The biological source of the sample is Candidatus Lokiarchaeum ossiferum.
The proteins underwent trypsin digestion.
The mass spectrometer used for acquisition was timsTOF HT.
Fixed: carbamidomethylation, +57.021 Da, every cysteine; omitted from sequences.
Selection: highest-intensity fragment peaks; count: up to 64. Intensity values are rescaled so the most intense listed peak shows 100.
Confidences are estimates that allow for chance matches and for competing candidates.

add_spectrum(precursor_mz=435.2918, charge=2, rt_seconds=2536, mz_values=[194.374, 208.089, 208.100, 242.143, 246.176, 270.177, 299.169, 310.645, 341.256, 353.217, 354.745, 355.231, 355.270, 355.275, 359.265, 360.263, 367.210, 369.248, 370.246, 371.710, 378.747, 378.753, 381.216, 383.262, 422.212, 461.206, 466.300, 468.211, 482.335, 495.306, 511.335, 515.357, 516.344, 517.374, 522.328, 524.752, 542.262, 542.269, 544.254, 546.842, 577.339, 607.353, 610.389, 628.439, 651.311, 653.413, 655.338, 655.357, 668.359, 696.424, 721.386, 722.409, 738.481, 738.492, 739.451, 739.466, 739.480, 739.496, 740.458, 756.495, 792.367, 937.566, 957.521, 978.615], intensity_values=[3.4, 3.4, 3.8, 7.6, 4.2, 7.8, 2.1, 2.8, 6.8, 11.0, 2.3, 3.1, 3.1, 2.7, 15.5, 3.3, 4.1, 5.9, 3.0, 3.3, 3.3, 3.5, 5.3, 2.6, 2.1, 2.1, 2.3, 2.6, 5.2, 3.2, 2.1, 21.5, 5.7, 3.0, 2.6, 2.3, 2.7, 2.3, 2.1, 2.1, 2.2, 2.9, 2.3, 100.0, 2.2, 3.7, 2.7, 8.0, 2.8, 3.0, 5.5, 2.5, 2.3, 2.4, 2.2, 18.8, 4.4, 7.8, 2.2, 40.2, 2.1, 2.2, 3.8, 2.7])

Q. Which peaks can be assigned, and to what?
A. [(299.169, "QLG internal"), (341.256, "y3-H2O"), (355.231, "b3"), (359.265, "y3"), (369.248, "GVIV internal"), (370.246, "y7-NH3^2"), (378.753, "y7^2"), (383.262, "LGVI internal"), (515.357, "y5"), (628.439, "y6"), (739.466, "y7-NH3"), (756.495, "y7")]

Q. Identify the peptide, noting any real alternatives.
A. LQLGVIVK
Confidence: high

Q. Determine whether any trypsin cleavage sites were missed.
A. There are none.

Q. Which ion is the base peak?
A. For m/z 628.439, the assignment is y6: the last 6 residues (LGVIVK), charge 1+.

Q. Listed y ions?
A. y3, y5, y6 and y7.

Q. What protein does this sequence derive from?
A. Transcription regulator TrmB N-terminal domain-containing protein (NEF87_000855, A0ABY6HMF9), residues 270 to 277.